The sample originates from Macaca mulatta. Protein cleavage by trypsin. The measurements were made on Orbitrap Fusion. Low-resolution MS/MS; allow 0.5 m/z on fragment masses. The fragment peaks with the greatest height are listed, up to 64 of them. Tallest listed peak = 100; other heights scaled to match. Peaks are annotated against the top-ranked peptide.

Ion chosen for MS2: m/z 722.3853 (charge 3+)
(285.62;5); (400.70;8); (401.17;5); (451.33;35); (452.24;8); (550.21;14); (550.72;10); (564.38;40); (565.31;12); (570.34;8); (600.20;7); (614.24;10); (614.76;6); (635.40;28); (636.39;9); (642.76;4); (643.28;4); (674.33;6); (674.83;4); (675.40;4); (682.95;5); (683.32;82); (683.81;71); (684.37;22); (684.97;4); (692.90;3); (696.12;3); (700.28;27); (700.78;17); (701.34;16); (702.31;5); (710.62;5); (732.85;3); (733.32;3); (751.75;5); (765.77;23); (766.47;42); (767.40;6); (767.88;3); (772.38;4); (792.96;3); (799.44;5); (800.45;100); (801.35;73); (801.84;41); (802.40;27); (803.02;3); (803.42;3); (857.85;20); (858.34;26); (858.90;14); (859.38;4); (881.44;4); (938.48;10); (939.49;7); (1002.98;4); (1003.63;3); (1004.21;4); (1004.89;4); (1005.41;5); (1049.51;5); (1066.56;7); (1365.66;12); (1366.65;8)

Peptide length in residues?
The peptide is 15 residues long.

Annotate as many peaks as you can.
[(800.45, "b5"), (683.32, "y10²⁺"), (766.47, "y4"), (801.84, "b13²⁺"), (564.38, "y2"), (451.33, "y1"), (635.40, "y3"), (700.28, "b11²⁺"), (765.77, "b12²⁺"), (857.85, "b14²⁺"), (550.21, "b8²⁺"), (1365.66, "y10"), (565.31, "y2 iso1"), (614.24, "b9²⁺"), (938.48, "y6"), (636.39, "y3 iso1"), (1366.65, "y10 iso1"), (400.70, "b5²⁺"), (570.34, "b3"), (452.24, "y1 iso1"), (1066.56, "y7"), (939.49, "y6 iso1"), (674.33, "y10-H2O²⁺"), (767.40, "y4 iso1"), (285.62, "b3²⁺"), (1049.51, "y7-NH3"), (642.76, "b10²⁺"), (881.44, "y5"), (772.38, "a5"), (732.85, "y11²⁺")]

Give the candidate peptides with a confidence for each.
(tmtpro)-AGHMVPSDQGDMALK(tmtpro)
Match confidence: 0.99

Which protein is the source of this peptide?
Carboxypeptidase (SCPEP1, H9ZBZ0), residues 429 to 443.

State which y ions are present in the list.
y1, y2, y3, y4, y5, y6, y7, y10 and y11.